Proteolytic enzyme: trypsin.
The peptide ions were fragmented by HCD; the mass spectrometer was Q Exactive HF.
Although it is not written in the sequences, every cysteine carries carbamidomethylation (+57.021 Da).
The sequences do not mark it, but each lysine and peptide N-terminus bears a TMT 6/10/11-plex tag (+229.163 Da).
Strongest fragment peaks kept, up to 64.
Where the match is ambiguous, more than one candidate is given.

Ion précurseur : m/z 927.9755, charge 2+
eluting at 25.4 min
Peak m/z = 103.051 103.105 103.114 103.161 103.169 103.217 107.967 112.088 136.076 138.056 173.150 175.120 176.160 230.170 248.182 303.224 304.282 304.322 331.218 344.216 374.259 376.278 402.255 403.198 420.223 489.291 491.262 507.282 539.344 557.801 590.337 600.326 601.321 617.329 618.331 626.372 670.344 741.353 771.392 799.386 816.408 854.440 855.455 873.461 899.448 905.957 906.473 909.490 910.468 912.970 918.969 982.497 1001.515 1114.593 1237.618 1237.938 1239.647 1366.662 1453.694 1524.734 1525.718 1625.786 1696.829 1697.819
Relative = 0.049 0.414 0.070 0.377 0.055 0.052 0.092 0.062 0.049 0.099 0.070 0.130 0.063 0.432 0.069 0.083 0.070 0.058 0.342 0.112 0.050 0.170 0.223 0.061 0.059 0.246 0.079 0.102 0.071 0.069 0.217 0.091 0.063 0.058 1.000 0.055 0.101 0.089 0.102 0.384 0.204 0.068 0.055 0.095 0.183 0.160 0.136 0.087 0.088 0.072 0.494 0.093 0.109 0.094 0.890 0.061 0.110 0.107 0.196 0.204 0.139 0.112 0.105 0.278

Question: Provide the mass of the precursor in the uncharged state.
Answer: 1853.936 Da, which is the difference m/z − 1.00728 multiplied by 2.

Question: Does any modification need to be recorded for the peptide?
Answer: Nope.

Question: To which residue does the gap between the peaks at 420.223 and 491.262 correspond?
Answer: The observed gap, 71.039, agrees with the residue mass of alanine (A), 71.037.

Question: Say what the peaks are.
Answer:
| m/z | ion |
|---|---|
| 175.120 | y1 |
| 420.223 | y4 |
| 491.262 | y5 |
| 741.353 | y7 |
| 854.440 | y8 |
| 982.497 | y9 |
| 1237.618 | y12 |
| 1366.662 | y13 |
| 1453.694 | y14 |
| 1524.734 | y15 |
| 331.218 | b1 |
| 402.255 | b2 |
| 489.291 | b3 |
| 618.331 | b4 |
| 873.461 | b7 |
| 1001.515 | b8 |
| 1114.593 | b9 |
| 403.198 | y4-17 |
| 600.326 | b4-18 |
| 303.224 | a1 |
| 374.259 | a2 |
| 590.337 | a4 |
| 918.969 | precursor-18^2 |
| 112.088 | Imm-R-17 |
| 136.076 | Imm-Y |
| 230.170 | whole tag |

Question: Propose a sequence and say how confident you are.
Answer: TASEPSAQLSYASTGR
Assignment confidence: 99%